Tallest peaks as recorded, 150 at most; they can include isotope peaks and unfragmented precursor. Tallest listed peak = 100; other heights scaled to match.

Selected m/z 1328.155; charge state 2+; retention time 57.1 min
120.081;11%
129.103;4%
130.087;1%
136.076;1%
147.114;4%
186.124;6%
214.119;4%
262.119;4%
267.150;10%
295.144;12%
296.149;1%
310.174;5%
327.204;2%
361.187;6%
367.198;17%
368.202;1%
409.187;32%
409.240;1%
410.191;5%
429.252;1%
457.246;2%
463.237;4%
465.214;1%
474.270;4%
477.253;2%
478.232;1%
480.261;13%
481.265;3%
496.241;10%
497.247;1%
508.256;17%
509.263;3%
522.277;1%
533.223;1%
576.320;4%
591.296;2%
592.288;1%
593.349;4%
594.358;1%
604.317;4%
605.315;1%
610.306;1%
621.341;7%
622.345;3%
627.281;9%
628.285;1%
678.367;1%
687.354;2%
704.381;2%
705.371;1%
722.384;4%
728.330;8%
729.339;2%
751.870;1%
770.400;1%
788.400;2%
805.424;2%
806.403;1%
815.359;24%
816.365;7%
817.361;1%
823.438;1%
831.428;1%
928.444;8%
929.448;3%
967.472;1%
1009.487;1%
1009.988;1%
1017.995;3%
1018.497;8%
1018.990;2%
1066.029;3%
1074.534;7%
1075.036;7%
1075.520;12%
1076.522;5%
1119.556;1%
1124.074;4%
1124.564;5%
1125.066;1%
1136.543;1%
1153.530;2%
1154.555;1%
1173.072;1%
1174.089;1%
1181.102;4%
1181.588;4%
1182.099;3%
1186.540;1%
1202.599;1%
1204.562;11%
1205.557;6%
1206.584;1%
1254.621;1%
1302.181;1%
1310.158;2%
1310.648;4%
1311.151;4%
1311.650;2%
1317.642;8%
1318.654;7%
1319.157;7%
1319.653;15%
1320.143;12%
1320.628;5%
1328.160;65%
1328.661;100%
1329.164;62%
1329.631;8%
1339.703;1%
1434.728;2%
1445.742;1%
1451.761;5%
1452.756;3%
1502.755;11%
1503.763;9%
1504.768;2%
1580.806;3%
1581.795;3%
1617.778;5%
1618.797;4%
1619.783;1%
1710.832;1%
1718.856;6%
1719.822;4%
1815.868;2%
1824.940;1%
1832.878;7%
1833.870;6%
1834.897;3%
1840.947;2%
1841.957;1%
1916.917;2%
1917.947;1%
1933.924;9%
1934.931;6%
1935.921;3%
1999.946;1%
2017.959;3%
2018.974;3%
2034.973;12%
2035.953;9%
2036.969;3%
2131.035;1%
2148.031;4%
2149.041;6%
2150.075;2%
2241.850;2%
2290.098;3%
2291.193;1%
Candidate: FFNVLTTNTDGKIEFISTMEGYK
Probability: 0.99
Formula: C121H183N27O38S; Theoretical neutral mass: 2654.2938 Da; Bonds covered: 22 of 22; From protein: Gamma-glutamyl hydrolase (GGH, Q92820); Organism: Homo sapiens
Ions assigned:
F immonium 120.081
y1-H2O+ 129.103
y1-NH3+ 130.087
Y immonium 136.076
y1+ 147.114
GK internal 186.124
NV internal 214.119
FN internal 262.119
a2+ 267.150
b2+ 295.144
b2+ 13C 296.149
y2+ 310.174
NVL internal 327.204
FNV internal 361.187
y3+ 367.198
y3+ 13C 368.202
b3+ 409.187
b3+ 13C 410.191
FNVL internal 474.270
y4-H2O+ 478.232
a4+ 480.261
a4+ 13C 481.265
y4+ 496.241
y4+ 13C 497.247
b4+ 508.256
b4+ 13C 509.263
a5+ 593.349
a5+ 13C 594.358
b5-NH3+ 604.317
b5-NH3+ 13C 605.315
b5+ 621.341
b5+ 13C 622.345
y5+ 627.281
y5+ 13C 628.285
b6-H2O+ 704.381
b6-NH3+ 705.371
b6+ 722.384
y6+ 728.330
y6+ 13C 729.339
y13++ 751.870
b7-H2O+ 805.424
b7-NH3+ 806.403
y7+ 815.359
y7+ 13C 816.365
y7+ 13C2 817.361
b7+ 823.438
y8+ 928.444
y8+ 13C 929.448
y17++ 967.472
y18-NH3++ 1009.487
y18-NH3++ 13C 1009.988
y18++ 1017.995
y18++ 13C 1018.497
y18++ 13C2 1018.990
y19-NH3++ 1066.029
y19++ 1074.534
y19++ 13C 1075.036
y9+ 1075.520
y9+ 13C 1076.522
y20++ 1124.074
b10-NH3+ 1136.543
y21++ 1181.102
y10-H2O+ 1186.540
y10+ 1204.562
y10+ 13C 1205.557
y22++ 1254.621
y11+ 1317.642
y11+ 13C 1318.654
parent-NH3++ 1319.653
parent-NH3++ 13C 1320.143
parent++ 1328.160
parent++ 13C 1328.661
parent++ 13C2 1329.164
b13-NH3+ 1434.728
y12+ 1445.742
b13+ 1451.761
b13+ 13C 1452.756
y13+ 1502.755
y13+ 13C 1503.763
y13+ 13C2 1504.768
b14+ 1580.806
y14+ 1617.778
b15-NH3+ 1710.832
y15+ 1718.856
y16-NH3+ 1815.868
y16+ 1832.878
y16+ 13C 1833.870
b16+ 1840.947
b16+ 13C 1841.957
y17-NH3+ 1916.917
y17+ 1933.924
y17+ 13C 1934.931
y17+ 13C2 1935.921
y18-NH3+ 2017.959
y18-NH3+ 13C 2018.974
y18+ 2034.973
y19-NH3+ 2131.035
y19+ 2148.031
y19+ 13C 2149.041

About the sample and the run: The analysed material came from Homo sapiens. The protease used was trypsin. Fragmentation was done with HCD.